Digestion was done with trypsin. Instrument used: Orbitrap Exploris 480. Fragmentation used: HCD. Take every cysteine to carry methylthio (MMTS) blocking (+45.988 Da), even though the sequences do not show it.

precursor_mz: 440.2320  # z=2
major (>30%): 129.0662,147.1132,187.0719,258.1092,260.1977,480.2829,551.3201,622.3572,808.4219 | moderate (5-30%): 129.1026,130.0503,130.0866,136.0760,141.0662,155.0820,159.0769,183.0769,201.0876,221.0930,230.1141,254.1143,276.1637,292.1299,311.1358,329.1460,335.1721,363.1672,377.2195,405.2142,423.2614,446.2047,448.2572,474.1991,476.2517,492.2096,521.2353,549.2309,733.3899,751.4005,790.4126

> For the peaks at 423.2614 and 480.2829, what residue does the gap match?
Gap: 57.0215 | Match: glycine (G) | Residue mass: 57.0215

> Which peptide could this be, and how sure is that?
AGEAAGYIK (99%)

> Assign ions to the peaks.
{"622.3572": "y(6)", "129.0662": "b(2)", "551.3201": "y(5)", "808.4219": "y(8)", "480.2829": "y(4)", "258.1092": "b(3)", "260.1977": "y(2)", "187.0719": "internal GE", "147.1132": "y(1)", "751.4005": "y(7)", "136.0760": "Y immonium", "292.1299": "internal AGY", "129.1026": "y(1)-H2O", "363.1672": "internal AAGY", "159.0769": "internal GE-CO", "130.0866": "y(1)-NH3", "423.2614": "y(3)", "733.3899": "y(7)-H2O", "201.0876": "internal EA", "329.1460": "b(4)", "311.1358": "b(4)-H2O", "230.1141": "a(3)", "790.4126": "y(8)-H2O", "276.1637": "y(5)++", "183.0769": "internal EA-H2O", "405.2142": "internal AGYI", "221.0930": "internal GY"}

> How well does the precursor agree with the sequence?
We calculate m/z 440.2322, so the error is -0.4 ppm.

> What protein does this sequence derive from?
(thale cress) hypothetical protein (AT9943_LOCUS9247, A0A7G2EGW6), residues 703 to 711; it is shared, with other genes numbering 5.

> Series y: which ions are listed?
y1, y2, y3, y4, y5, y6, y7 and y8.